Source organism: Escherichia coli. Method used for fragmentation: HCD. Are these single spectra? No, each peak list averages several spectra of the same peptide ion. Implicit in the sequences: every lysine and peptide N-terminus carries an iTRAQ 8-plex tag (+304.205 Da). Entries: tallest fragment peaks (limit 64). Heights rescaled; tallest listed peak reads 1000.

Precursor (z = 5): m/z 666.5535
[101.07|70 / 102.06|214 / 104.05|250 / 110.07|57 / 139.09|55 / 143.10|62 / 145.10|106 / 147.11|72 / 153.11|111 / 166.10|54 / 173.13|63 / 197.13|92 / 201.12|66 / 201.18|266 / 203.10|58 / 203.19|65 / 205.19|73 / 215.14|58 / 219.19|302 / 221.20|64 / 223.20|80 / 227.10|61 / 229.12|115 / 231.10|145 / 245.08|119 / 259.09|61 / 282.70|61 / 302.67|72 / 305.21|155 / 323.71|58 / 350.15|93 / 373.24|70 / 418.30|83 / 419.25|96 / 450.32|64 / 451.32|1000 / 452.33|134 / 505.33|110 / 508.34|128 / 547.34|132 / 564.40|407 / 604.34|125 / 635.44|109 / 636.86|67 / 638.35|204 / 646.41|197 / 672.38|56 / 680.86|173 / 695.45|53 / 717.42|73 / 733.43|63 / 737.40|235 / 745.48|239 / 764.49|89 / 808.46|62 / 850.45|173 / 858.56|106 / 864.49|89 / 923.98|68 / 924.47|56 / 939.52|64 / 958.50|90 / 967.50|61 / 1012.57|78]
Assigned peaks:
mz,ion
101.07,imm Q
102.06,imm E
104.05,imm M
110.07,imm H
282.70,y2 2+
305.21,intact tag
350.15,int PHD
419.25,b1
451.32,y1
452.33,y1 13C
564.40,y2
604.34,b3
680.86,b9 2+
695.45,y3
717.42,b4
737.40,b10 2+
850.45,b12 2+
864.49,b5
923.98,b13 2+
924.47,b13 2+ 13C
939.52,y5
958.50,b14-H2O 2+
967.50,b14 2+
Best match: NQGLFFPHDLPEFSLTEIDEMLK 99%
Elemental formula: C139[13C]14H234N34[15N]2O44S | Calculated monoisotopic mass: 3327.7311 Da | Explained intensity: 48% | Backbone bonds with an ion: 13 of 22 | Protein match: Threonine synthase (thrC, P00934) | Residues: 26-48 | Taxon: Escherichia coli | Stretches of unproven order: Q2-G3, F6-D9, P11-E12, L15-I18, D19-E20